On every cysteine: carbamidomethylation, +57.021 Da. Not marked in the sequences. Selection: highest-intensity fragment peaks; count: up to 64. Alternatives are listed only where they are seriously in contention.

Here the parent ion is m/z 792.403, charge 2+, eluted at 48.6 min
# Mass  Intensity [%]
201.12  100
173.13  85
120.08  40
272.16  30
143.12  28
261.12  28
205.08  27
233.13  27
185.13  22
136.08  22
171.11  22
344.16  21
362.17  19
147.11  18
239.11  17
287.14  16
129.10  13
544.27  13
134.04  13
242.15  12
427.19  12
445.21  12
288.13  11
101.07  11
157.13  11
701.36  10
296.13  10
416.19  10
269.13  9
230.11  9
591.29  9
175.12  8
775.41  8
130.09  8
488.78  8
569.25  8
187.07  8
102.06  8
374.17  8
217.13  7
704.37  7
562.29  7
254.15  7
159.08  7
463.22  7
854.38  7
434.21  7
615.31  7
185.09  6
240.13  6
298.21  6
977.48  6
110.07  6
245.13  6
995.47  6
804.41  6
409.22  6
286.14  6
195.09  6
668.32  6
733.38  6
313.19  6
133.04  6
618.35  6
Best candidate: SLAPYTTVFGTQLAD
ID confidence: toss-up
Neutral mass: 1582.791 Da
Fragment annotation: 101.07 [immonium Q], 120.08 [immonium F], 134.04 [y1], 136.08 [immonium Y], 173.13 [a2], 187.07 [y2-H2O], 201.12 [b2], 205.08 [y2], 254.15 [b3-H2O], 269.13 [internal GTQ-H2O], 272.16 [b3], 287.14 [internal GTQ], 313.19 [internal QLA], 344.16 [internal PYT-H2O], 362.17 [internal PYT], 434.21 [internal FGTQ], 463.22 [internal PYTT], 562.29 [internal PYTTV], 615.31 [b6-H2O]

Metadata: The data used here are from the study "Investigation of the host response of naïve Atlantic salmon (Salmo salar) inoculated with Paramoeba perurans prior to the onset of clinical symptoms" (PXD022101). Sample from Salmo salar. Naive Atlantic salmon were challenged with the amoeba Paramoeba perurans, the cause of amoebic gill disease, and gill and serum were sampled from unchallenged controls and at 2, 3, 4, 7, 9, 11 and 14 days post-inoculation (four fish per timepoint). Label-free proteomics compared each timepoint with naive controls to characterise the early host immune response. This deposit holds serum runs only. Experimental condition: material: blood serum. Cleavage enzyme: trypsin. Setup: Q Exactive, HCD.